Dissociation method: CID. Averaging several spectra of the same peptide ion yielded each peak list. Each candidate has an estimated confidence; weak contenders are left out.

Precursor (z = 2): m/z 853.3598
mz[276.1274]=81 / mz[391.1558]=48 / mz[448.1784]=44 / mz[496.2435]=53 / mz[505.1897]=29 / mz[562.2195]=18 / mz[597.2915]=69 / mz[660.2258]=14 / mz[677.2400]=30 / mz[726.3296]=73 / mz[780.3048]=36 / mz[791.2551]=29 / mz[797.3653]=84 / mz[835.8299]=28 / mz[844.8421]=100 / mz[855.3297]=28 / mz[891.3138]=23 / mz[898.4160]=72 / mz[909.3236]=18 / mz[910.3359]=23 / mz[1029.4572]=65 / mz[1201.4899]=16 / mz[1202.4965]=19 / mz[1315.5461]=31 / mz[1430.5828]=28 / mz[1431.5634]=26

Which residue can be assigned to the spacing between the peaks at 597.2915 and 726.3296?
Here the gap is 129.0381, a match for glutamate (E) with its residue mass of 129.0426.

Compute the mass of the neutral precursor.
1704.705 Da, which is the difference m/z − 1.00728 multiplied by 2.

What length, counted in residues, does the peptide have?
It contains 16 residues.

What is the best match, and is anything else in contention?
  FQDGGGDMTAETGTYR [confident]

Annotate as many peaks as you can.
parent-NH3^2	844.8421
y7	797.3653
b2	276.1274
y6	726.3296
y8	898.4160
y5	597.2915
y9	1029.4572
y4	496.2435
b3	391.1558
b4	448.1784
y13	1315.5461
b7	677.2400
b8-NH3	791.2551
b5	505.1897
y14	1430.5828
y14 iso1	1431.5634
b9-H2O	891.3138
y11 iso1	1202.4965
b6	562.2195
b9	909.3236
y11	1201.4899
b7-NH3	660.2258

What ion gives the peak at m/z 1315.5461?
The ion at m/z 1315.5461 is y13, corresponding to the last 13 residues (GGGDMTAETGTYR), charge 1+.

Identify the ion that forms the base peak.
m/z 844.8421: parent-NH3^2, the whole peptide after loss of ammonia.

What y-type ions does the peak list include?
y4, y5, y6, y7, y8, y9, y11, y13 and y14.